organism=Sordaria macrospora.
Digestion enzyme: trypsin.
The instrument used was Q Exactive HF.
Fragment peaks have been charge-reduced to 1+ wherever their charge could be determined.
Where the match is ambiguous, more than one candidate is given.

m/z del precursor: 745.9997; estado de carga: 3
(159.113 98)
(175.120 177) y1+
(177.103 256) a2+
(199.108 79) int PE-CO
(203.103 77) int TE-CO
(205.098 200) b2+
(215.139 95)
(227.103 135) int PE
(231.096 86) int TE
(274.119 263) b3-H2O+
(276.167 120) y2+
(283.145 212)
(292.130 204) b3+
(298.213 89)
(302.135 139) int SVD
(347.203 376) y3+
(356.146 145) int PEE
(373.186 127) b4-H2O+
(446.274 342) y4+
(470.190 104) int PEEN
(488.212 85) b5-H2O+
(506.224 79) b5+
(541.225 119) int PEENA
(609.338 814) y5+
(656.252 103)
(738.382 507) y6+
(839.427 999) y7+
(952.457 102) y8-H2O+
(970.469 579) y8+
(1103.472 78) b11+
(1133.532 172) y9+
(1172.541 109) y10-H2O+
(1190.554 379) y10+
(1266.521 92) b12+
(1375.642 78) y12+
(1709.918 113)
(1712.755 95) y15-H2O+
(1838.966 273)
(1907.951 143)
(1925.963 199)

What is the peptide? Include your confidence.
GFSVDPEENAGYMTEYVATR - confident

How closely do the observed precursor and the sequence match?
That is an error of -0.8 ppm, since the calculated m/z is 746.0003.

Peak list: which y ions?
y1, y2, y3, y4, y5, y6, y7, y8, y9, y10 and y12.

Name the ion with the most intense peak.
The peak at m/z 839.427 comes from y7+, that is, the last 7 residues (TEYVATR), charge 1+.